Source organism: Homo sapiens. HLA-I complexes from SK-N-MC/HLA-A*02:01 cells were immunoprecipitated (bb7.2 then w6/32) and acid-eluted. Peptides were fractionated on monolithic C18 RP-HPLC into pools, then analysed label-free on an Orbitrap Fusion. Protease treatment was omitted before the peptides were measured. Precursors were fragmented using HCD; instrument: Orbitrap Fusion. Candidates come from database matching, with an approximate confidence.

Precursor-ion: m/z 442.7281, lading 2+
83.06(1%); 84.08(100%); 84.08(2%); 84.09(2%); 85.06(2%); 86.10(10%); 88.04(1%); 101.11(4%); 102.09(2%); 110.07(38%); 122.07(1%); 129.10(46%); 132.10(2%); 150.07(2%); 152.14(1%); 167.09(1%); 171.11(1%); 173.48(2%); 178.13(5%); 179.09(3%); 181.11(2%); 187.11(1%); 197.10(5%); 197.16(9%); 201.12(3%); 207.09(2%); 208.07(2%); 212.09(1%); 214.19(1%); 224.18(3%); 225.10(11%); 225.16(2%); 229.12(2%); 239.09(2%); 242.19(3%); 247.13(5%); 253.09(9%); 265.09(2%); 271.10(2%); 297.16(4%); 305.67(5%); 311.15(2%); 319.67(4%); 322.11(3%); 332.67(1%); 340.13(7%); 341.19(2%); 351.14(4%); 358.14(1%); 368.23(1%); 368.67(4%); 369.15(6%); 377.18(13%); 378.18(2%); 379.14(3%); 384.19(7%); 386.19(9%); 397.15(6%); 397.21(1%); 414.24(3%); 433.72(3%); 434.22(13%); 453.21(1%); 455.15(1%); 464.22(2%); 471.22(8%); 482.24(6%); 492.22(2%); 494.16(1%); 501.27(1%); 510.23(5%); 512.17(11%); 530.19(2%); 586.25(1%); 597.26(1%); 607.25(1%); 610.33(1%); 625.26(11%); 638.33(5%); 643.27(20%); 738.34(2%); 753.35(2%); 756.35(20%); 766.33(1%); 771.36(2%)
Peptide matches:
  KLGDSHDL: 0.99
Modified residues: none | Elemental formula: C37H61N11O14 | Calculated monoisotopic mass: 883.4399 Da | Mass error: +1.9 ppm | Matched intensity: 61% | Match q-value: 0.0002 | Source protein: Spectrin alpha chain, non-erythrocytic 1 (SPTAN1, Q13813) | Taxon: Homo sapiens | Order not shown by the fragments: none
Ion assignments: 84.08 immonium K-NH3 | 110.07 immonium H | 643.27 y6 | 756.35 y7 | 377.18 b7^2+ | 434.22 prec-NH3^2+ | 625.26 y6-H2O | 86.10 immonium L/I | 471.22 y4 | 384.19 y3 | 340.13 DSH internal | 397.15 GDSH internal | 247.13 y2 | 638.33 b6 | 368.67 b7-NH3^2+ | 319.67 b6^2+ | 101.11 a1 | 224.18 b2-H2O | 433.72 prec-H2O^2+ | 242.19 b2 | 414.24 b4 | 322.11 DSH-H2O internal | 132.10 y1 | 753.35 b7 | 738.34 y7-H2O | 311.15 b6-NH3^2+ | 225.16 b2-NH3 | 229.12 y2-H2O | 214.19 a2 | 586.25 y5 | 397.21 b4-NH3 | 88.04 immonium D | 501.27 b5 | 455.15 DSHD internal | 610.33 a6 | 453.21 y4-H2O